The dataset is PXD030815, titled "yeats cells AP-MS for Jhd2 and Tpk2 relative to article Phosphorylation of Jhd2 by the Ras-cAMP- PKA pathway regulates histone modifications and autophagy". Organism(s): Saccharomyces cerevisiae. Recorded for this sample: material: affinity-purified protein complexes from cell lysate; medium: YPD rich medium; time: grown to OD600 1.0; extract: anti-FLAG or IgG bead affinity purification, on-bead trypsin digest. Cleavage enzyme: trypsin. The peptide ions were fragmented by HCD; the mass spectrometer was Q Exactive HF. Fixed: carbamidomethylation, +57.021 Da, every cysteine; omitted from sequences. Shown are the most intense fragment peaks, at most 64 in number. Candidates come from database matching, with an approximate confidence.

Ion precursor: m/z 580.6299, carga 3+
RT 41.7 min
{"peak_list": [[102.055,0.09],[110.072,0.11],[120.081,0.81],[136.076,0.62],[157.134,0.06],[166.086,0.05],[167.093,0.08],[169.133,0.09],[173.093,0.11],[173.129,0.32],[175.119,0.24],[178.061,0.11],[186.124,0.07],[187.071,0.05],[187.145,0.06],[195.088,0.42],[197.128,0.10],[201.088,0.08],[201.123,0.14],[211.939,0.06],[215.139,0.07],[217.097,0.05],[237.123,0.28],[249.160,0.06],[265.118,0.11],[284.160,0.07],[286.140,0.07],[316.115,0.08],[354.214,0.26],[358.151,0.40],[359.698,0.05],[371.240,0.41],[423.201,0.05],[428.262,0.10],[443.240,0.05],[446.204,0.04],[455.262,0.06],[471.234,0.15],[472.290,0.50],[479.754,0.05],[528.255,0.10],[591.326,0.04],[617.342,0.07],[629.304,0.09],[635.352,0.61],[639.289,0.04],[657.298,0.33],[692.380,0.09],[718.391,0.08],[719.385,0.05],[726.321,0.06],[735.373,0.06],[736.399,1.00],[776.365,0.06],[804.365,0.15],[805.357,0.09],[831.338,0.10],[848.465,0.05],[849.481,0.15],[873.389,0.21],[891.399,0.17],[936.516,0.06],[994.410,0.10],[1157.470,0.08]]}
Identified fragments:
175.12  y1 +R
371.24  y3 +PV
186.12  y3^2
472.29  y4 +T
635.35  y5 +Y
736.40  y6 +T
849.48  y7 +I
936.52  y8 +S
195.09  b2 +GH
358.15  b3 +Y
471.23  b4 +L
528.26  b5 +G
657.30  b6 +E
804.37  b7 +F
891.40  b8 +S
446.20  b8^2
354.21  y3-NH3
455.26  y4-NH3
617.34  y5-H2O
718.39  y6-H2O
359.70  y6-H2O^2
639.29  b6-H2O
873.39  b8-H2O
167.09  a2
443.24  a4
629.30  a6
169.13  internal PV-CO
173.13  internal SI-CO
187.07  internal GE
187.15  internal IT-CO
197.13  internal PV
201.12  internal SI
215.14  internal IT
237.12  internal TY-CO
265.12  internal TY
102.06  Imm-E
110.07  Imm-H
120.08  Imm-F
136.08  Imm-Y
Possible identities:
1. GHYLGEFSITYTPVR: 0.99
Molecular formula: C81H118N20O23
Precursor mass error: +0.0 ppm
From protein: Small ribosomal subunit protein uS19 (RPS15, Q01855)
Location: 113-127
Residues whose order the peaks leave open: G1-H2, P13-V14